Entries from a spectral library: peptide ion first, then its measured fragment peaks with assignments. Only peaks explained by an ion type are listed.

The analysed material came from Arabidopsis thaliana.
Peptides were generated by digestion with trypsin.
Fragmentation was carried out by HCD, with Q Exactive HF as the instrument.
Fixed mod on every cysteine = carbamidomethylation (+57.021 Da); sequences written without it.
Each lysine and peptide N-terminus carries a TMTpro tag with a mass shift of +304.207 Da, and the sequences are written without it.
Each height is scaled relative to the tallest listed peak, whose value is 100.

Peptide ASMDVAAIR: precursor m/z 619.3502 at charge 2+
[
112.087	9 <immonium R-NH3>
157.109	4 <y1-H2O>
158.093	14 <y1-NH3>
175.119	100 <y1>
242.150	5 <int VAA>
271.177	11 <y2-NH3>
288.203	6 <y2>
305.214	38 <whole tag>
334.107	6 <int SMD>
342.214	5 <y3-NH3>
348.256	6 <a1>
359.241	4 <y3>
376.252	13 <b1>
430.277	6 <y4>
463.283	6 <b2>
529.346	63 <y5>
576.310	7 <b3-H2O>
644.373	4 <y6>
709.351	31 <b4>
862.447	5 <y8>
879.455	10 <b6>
950.494	8 <b7>
]
Assignment confidence: 99%

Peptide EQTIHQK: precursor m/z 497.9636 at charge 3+
[
110.072	100 <immonium H>
305.214	53 <whole tag>
350.210	21 <y3-NH3++>
358.723	8 <y3++>
406.261	7 <a1>
434.257	50 <b1>
451.320	74 <y1>
561.369	7 <y2-H2O>
562.312	25 <b2>
562.360	6 <y2-NH3>
579.381	22 <y2>
645.357	11 <b3-H2O>
663.364	37 <b3>
716.444	15 <y3>
776.458	13 <b4>
]
Assignment confidence: 98%